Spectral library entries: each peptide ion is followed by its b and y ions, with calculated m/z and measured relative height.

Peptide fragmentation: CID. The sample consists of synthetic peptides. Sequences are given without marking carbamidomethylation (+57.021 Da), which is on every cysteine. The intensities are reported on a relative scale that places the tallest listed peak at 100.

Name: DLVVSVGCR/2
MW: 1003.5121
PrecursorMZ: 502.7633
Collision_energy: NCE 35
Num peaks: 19
175.119 1 y1
229.118 40 b2
246.123 1 y4++
289.639 1 y5++
328.187 64 b3
335.150 13 y2
339.174 1 y6++
388.708 30 y7++
392.171 68 y3
427.255 60 b4
445.250 1 y8++
491.239 23 y4
514.287 13 b5
578.271 89 y5
613.356 22 b6
670.377 9 b7
677.340 100 y6
776.408 30 y7
830.408 4 b8

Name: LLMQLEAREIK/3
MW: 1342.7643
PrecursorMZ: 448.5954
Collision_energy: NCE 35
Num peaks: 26
130.602 1 y2++
147.113 1 y1
195.123 1 y3++
227.175 25 b2
260.197 7 y2
273.174 1 y4++
358.216 1 b3
389.239 1 y3
429.756 5 y7++
478.273 2 b8++
486.274 2 b4
493.785 10 y8++
542.795 6 b9++
545.341 1 y4
559.305 100 y9++
599.337 2 b10++
599.359 2 b5
615.847 43 y10++
616.378 43 y5
728.401 1 b6
745.420 1 y6
799.438 1 b7
858.504 3 y7
955.539 1 b8
986.563 1 y8
1084.582 1 b9

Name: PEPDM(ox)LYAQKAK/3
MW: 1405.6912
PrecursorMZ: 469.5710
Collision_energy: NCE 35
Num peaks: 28
147.113 1 y1
173.626 1 y3++
218.150 1 y2
227.103 9 b2
237.655 1 y4++
273.174 1 y5++
324.155 1 b3
346.245 1 y3
354.706 4 y6++
411.248 1 y7++
439.182 2 b4
474.303 1 y4
484.765 5 y8++
542.279 1 y9++
545.341 15 y5
586.218 6 b5
590.805 100 y10++
595.282 1 b10++
630.800 2 b11++
655.326 4 y11++
699.302 11 b6
708.404 7 y6
821.488 1 y7
862.365 1 b7
933.402 1 b8
968.523 1 y8
1061.461 1 b9
1083.550 1 y9

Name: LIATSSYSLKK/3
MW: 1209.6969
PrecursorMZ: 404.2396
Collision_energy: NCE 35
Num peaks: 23
138.108 1 y2++
147.113 1 y1
227.175 10 b2
238.166 1 y4++
275.208 1 y2
298.213 1 b3
319.697 1 y5++
363.213 1 y6++
388.292 1 y3
399.260 1 b4
457.253 3 y8++
475.324 1 y4
486.292 1 b5
492.772 100 y9++
532.803 1 b10++
549.314 4 y10++
573.324 1 b6
638.387 1 y5
725.419 1 y6
736.388 1 b7
812.451 1 y7
913.499 1 y8
936.504 1 b9

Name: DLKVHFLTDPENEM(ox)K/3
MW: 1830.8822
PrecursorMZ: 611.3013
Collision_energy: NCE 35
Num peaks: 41
212.099 1 y3++
229.118 5 b2
269.121 1 y4++
294.148 6 y2
297.174 2 b5++
357.213 6 b3
370.708 16 b6++
382.168 31 y6++
423.191 2 y3
427.250 24 b7++
439.682 8 y7++
456.282 5 b4
477.774 24 b8++
490.205 4 y8++
535.287 85 b9++
537.234 11 y4
546.747 8 y9++
583.814 25 b10++
593.341 53 b5
620.282 3 y10++
648.335 9 b11++
666.276 6 y5
688.811 4 y11++
705.357 2 b12++
738.345 10 y12++
740.409 14 b6
763.329 100 y6
769.878 12 b13++
802.393 19 y13++
843.396 8 b14++
853.493 7 b7
858.935 2 y14++
878.356 22 y7
954.541 5 b8
979.404 37 y8
1069.568 12 b9
1092.488 7 y9
1166.620 1 b10
1239.556 1 y10
1295.663 1 b11
1538.749 1 b13

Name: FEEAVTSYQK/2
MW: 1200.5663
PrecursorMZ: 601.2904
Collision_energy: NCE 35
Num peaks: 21
275.171 6 y2
277.118 47 b2
313.661 1 y5++
363.195 1 y6++
398.714 1 y7++
406.161 19 b3
438.235 29 y3
463.235 3 y8++
477.198 22 b4
525.267 30 y4
527.756 2 y9++
576.266 30 b5
626.314 89 y5
677.314 10 b6
725.383 42 y6
764.346 12 b7
796.420 46 y7
925.463 100 y8
927.409 10 b8
1054.505 5 y9
1055.468 13 b9

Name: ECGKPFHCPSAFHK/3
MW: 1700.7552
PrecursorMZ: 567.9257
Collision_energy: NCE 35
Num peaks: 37
216.124 1 y3++
238.102 1 b4++
251.642 1 y4++
284.172 2 y2
286.628 1 b5++
290.081 5 b2
295.158 1 y5++
343.685 17 y6++
347.102 1 b3
360.163 1 b6++
423.700 32 y7++
428.692 12 b7++
431.240 3 y3
475.197 4 b4
492.229 10 y8++
502.277 3 y4
508.707 28 b8++
565.764 1 y9++
572.250 1 b5
589.309 4 y5
600.750 1 b10++
614.290 48 y10++
636.268 1 b11++
678.338 4 y11++
686.362 100 y6
706.848 52 y12++
709.803 3 b12++
719.318 1 b6
778.332 57 b13++
846.393 14 y7
856.377 5 b7
983.452 1 y8
1016.408 1 b8
1113.460 1 b9
1130.520 1 y9
1227.573 1 y10
1418.598 1 b12